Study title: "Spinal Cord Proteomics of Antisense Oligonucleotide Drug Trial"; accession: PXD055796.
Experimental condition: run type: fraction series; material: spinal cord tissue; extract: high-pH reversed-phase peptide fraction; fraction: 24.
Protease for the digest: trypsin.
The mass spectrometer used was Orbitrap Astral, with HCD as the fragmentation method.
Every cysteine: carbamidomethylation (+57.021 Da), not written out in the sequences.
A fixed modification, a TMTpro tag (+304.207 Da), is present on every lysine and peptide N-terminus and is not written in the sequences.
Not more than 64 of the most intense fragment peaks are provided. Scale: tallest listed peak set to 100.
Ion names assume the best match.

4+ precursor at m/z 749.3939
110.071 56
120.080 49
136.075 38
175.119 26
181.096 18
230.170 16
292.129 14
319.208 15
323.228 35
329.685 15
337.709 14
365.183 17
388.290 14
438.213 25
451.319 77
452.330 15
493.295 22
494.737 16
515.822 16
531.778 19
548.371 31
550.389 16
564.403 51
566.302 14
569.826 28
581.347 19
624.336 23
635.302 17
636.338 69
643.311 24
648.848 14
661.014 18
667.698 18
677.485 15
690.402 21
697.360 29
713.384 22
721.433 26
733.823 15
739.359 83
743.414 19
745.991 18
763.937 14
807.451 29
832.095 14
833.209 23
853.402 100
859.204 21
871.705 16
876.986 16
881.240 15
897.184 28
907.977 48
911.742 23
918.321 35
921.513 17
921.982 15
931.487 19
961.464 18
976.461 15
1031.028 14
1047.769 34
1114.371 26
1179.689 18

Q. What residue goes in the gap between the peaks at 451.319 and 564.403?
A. Subtraction gives 113.084, which matches the residue mass of leucine or isoleucine (L/I) (113.084).

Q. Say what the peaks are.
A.
451.319 y(1) +K
564.403 y(2) +L
677.485 y(3) +I
1179.689 y(7)
690.402 y(9)^2 +SL
807.451 y(11)^2 +YA
493.295 b(2) +ST
624.336 b(3) +M
739.359 b(4) +D
853.402 b(5) +N
515.822 y(6)-18^2
581.347 y(7)-18^2
110.071 imm. H
120.080 imm. F
136.075 imm. Y

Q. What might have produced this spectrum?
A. STMDNPTTTQYASLMHSFILK
Assignment confidence: 99%